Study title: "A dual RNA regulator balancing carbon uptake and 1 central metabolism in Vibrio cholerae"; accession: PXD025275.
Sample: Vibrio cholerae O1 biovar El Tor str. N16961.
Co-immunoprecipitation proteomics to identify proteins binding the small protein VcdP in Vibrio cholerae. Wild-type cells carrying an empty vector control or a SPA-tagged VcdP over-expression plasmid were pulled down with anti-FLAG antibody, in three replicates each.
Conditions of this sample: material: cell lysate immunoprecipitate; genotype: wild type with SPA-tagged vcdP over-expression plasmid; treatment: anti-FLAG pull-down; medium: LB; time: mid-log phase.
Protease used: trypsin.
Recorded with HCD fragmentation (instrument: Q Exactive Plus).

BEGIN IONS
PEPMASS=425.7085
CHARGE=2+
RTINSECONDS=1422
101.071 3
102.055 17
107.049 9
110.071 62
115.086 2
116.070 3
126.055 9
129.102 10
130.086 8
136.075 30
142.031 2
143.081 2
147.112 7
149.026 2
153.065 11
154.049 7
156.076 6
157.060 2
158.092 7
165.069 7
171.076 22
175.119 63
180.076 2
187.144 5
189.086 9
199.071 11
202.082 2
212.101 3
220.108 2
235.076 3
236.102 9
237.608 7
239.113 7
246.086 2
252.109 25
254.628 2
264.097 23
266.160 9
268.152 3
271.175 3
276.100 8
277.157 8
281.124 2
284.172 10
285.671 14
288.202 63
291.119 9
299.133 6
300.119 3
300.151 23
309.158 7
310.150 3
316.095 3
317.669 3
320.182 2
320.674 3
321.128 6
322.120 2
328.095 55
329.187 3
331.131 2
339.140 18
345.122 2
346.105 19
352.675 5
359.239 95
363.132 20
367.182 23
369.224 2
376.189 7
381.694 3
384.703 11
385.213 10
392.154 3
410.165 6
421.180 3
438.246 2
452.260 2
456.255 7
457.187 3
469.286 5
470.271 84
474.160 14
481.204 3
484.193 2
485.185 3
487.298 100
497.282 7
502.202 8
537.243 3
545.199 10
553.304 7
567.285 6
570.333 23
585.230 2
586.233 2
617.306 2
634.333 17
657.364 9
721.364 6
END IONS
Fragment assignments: 175.119 y1 +R; 288.202 y2 +L; 359.239 y3 +A; 487.298 y4 +Q; 634.333 y5 +M(+15.99); 317.669 y5²⁺; 721.364 y6 +S; 158.092 y1-NH3; 271.175 y2-NH3; 469.286 y4-H2O; 470.271 y4-NH3; 570.333 y5-CH4SO; 617.306 y5-NH3; 285.671 y5-CH4SO²⁺; 309.158 y5-NH3²⁺; 657.364 y6-CH4SO; 352.675 y6-NH3²⁺; 199.071 b2-H2O; 300.119 b3-CH4SO; 346.105 b3-H2O; 474.160 b4-H2O; 545.199 b5-H2O; 102.055 a1; 189.086 a2; 235.076 internal SM(+15.99); 276.100 internal M(+15.99)Q; 345.122 internal SM(+15.99)Q-H2O; 363.132 internal SM(+15.99)Q; 101.071 imm. Q
Peptide: ESM(+15.99)QALR, probability 99%
Modified residues: oxidation on M3
Elemental formula: C33H59N11O13S
Monoisotopic mass: 849.4015 Da
Bonds covered: 6 of 6
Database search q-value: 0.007
Taxon: Vibrio cholerae
Order not shown by the fragments: none